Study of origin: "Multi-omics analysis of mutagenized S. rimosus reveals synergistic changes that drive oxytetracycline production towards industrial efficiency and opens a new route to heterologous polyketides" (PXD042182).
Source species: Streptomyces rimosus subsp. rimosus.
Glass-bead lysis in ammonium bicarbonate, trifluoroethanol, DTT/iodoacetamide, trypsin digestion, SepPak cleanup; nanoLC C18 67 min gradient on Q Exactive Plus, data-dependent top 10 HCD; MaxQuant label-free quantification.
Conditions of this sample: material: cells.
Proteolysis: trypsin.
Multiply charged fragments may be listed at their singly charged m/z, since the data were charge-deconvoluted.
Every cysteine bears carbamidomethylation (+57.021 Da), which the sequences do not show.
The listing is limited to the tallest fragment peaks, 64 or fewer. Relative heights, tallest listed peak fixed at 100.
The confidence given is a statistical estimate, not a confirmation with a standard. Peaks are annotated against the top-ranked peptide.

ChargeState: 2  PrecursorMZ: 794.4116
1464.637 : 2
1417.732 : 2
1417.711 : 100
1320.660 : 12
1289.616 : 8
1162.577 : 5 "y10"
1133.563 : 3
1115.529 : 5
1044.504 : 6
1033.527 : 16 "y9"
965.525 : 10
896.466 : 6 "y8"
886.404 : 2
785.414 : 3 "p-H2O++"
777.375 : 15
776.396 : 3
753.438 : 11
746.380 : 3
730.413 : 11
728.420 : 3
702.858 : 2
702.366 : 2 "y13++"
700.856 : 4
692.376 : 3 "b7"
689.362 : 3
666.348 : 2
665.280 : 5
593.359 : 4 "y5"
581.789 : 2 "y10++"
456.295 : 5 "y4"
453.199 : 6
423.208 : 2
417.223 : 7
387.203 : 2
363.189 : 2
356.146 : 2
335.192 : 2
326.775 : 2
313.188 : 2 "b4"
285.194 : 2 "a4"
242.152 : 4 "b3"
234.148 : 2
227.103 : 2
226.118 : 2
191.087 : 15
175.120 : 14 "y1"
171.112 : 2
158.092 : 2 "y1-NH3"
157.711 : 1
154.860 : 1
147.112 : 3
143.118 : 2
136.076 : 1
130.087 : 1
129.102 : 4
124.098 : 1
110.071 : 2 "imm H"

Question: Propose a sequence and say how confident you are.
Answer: LAGALEHSSEHPIAR, near certain

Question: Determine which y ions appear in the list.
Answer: y1, y4, y5, y8, y9, y10 and y13.

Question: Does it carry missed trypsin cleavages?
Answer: The peptide contains none.

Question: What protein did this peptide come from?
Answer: Copper-exporting P-type ATPase A (copA2, A0ABY3Z6F7), residues 484 to 498; it is shared, with other genes numbering 1.